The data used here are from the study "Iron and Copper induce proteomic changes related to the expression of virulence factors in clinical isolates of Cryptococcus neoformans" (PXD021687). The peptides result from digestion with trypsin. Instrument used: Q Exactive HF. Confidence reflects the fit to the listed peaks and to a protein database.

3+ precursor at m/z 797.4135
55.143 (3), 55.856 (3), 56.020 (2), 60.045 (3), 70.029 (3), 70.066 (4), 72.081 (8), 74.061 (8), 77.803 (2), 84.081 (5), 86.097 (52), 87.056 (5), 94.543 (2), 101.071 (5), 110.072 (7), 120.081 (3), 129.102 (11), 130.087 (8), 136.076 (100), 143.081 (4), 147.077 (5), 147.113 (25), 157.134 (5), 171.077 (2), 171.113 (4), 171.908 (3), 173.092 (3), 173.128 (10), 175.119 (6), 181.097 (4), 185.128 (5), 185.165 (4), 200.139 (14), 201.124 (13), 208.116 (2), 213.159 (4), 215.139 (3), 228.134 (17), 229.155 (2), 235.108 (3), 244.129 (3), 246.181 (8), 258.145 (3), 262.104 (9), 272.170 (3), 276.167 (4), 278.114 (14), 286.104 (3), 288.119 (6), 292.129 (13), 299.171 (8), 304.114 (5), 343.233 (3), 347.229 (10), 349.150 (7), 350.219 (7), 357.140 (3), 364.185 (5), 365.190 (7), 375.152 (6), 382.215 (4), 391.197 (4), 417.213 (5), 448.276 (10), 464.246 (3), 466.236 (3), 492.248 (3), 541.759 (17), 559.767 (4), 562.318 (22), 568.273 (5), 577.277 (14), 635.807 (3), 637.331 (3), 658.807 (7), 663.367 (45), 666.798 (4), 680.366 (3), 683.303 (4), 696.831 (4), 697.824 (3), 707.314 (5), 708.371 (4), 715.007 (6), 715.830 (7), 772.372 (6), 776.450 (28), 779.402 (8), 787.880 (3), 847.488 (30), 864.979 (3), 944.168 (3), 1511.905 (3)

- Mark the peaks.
  136.076	immonium Y
86.097	immonium L/I
663.367	y6
847.488	y8
776.450	y7
147.113	y1
562.318	y5
541.759	b11 2+
228.134	int NL
278.114	int YN
200.139	int NL-CO
577.277	b12 2+
201.124	int TV
129.102	y1-H2O
448.276	y4
173.128	int TV-CO
347.229	y3
130.087	y1-NH3
299.171	int NLA
72.081	immonium V
246.181	y2
74.061	y1 2+
779.402	b8
350.219	b3
110.072	immonium H
349.150	int AYN
715.830	b14 2+
658.807	b13 2+
772.372	b15 2+
288.119	int GET
375.152	int ASTD
185.128	int LA
87.056	immonium N
157.134	int LA-CO
568.273	b12-H2O 2+
707.314	b14-NH3 2+
304.114	int STD
84.081	immonium K-NH3
708.371	b7
391.197	int YNL
185.165	a2
143.081	int AA
213.159	b2
637.331	b6
173.092	int TA
60.045	immonium S
235.108	int AY
286.104	int STD-H2O
215.139	int IT
244.129	int TAA
229.155	y2-NH3

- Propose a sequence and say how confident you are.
  LVHGETAASTDAYNLAITNTTVK
P(correct): 0.99

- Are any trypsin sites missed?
  No missed cleavages.

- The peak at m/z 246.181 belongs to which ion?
  The identity of the m/z 246.181 peak is y2: the last 2 residues (VK), charge 1+.